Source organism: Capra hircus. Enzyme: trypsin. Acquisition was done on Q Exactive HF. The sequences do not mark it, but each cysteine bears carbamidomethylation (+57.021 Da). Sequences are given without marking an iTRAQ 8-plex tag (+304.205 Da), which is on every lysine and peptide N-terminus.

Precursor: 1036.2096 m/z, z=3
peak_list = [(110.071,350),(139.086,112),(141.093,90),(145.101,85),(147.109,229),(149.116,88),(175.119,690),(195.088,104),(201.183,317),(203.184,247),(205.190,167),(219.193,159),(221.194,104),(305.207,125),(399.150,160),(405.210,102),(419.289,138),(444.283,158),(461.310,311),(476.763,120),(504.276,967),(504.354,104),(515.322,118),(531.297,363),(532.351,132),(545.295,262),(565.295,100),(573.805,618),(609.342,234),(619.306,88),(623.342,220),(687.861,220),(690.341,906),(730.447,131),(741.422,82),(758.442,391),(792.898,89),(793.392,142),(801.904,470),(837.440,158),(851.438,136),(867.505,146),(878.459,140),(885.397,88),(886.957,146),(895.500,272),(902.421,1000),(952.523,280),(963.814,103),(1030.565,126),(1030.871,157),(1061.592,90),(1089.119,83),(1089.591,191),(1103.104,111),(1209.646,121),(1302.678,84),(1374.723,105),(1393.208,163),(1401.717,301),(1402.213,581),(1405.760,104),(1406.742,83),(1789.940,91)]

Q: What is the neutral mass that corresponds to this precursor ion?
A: 3105.607 Da, from (m/z − 1.00728) × 3.

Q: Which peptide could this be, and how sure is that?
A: RAPEHGHGVEGGNVAKPDADVTER
Probability: 0.99
Alternatives: none

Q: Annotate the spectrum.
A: 175.119 y1, 405.210 y3, 504.276 y4, 619.306 y5, 690.341 y6, 902.421 y8, 1405.760 y10, 461.310 b1, 532.351 b2, 758.442 b4, 895.500 b5, 952.523 b6, 476.763 b6++, 1089.591 b7, 545.295 b7++, 573.805 b8++, 623.342 b9++, 1374.723 b10, 687.861 b10++, 801.904 b13++, 851.438 b14++, 886.957 b15++, 1103.104 b16++, 885.397 y8-NH3, 515.322 b2-NH3, 741.422 b4-NH3, 565.295 b8-NH3++, 792.898 b13-H2O++, 793.392 b13-NH3++, 504.354 a2, 730.447 a4, 867.505 a5, 1061.592 a7, 195.088 HG internal, 399.150 PDAD internal, 110.071 immonium H

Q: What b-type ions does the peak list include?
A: b1, b2, b4, b5, b6, b7, b8, b9, b10, b13, b14, b15 and b16.

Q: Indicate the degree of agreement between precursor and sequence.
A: Since the calculated m/z is 1036.2128, the error works out to -3.1 ppm.

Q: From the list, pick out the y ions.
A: y1, y3, y4, y5, y6, y8 and y10.